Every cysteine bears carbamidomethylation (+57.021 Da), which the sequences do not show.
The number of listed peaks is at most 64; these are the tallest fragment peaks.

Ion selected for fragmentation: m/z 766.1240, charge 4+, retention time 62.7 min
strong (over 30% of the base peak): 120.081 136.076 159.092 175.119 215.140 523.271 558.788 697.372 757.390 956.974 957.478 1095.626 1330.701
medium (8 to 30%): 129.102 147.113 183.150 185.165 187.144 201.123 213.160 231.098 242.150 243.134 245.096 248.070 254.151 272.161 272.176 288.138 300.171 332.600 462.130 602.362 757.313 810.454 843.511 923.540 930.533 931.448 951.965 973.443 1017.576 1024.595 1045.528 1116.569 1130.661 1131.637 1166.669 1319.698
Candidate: VLWLADCDVSDSSCSSLAATLLANHSLR
ID confidence: 90%
Mods: only the fixed ones
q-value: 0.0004
Taxon: Homo sapiens
Precursor neutral mass: 3060.467 Da
Stretches of unproven order: V1-L2, W3-D8, V9-S10, D11-L17, A23-L27
Fragment annotation: 175.119 [y1 +R]; 697.372 [y6]; 810.454 [y7 +L]; 923.540 [y8 +L]; 1024.595 [y9 +T]; 1095.626 [y10 +A]; 1166.669 [y11 +A]; 951.965 [y18 2+]; 213.160 [b2 +VL]; 973.443 [b8]; 185.165 [a2]; 254.151 [int(SLA-H2O)]; 272.161 [int(SLA)]; 462.130 [int(ADCD)]; 159.092 [immonium W]

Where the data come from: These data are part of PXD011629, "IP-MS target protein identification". Sample conditions: material: SDS-PAGE gel band of immunoprecipitate; treatment: immunoprecipitation with monoclonal antibody; extract: antibody pull-down, in-gel digest. The protease used was trypsin. Fragmentation mode: HCD.